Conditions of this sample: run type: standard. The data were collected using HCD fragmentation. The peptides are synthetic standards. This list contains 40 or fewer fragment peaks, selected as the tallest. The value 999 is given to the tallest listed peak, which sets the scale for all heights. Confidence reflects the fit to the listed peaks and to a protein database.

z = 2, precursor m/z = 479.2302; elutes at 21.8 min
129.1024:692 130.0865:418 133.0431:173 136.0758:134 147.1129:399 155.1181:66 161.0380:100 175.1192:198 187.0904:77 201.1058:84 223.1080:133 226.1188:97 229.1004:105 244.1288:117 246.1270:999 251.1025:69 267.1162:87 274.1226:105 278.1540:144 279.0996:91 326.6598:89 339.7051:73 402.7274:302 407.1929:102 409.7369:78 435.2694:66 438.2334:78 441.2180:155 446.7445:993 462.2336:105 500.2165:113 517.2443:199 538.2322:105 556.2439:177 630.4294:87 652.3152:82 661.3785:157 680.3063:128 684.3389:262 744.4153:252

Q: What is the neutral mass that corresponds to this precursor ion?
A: The expression (m/z − 1.00728) × 2 evaluates to 956.446 Da.

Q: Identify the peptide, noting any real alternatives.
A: C(cam)IKDYMK - confident, 99%

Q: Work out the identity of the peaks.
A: y1 (147.11); y2 (278.15); y3 (441.22); y4 (556.24); y5 (684.34); b2 (274.12); b4 (517.24); b5 (680.31); y1-18 (129.10); y1-17 (130.09); y4-18 (538.23); b4-17 (500.22); a1 (133.04); a2 (246.13); a5 (652.32); internal-KD (244.13); internal-DY-28 (251.10); internal-DY (279.10); internal-KDY (407.19); immonium Y (136.08)

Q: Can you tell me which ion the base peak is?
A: At m/z 246.1270 the ion is a2, which denotes the first 2 residues (CI), charge 1+, minus CO.

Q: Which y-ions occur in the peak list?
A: y1, y2, y3, y4 and y5.

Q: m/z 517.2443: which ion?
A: Ion b4 is the peak at m/z 517.2443: the first 4 residues (CIKD), charge 1+.

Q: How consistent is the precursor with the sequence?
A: theoretical_mz=479.2303; error=-0.1 ppm.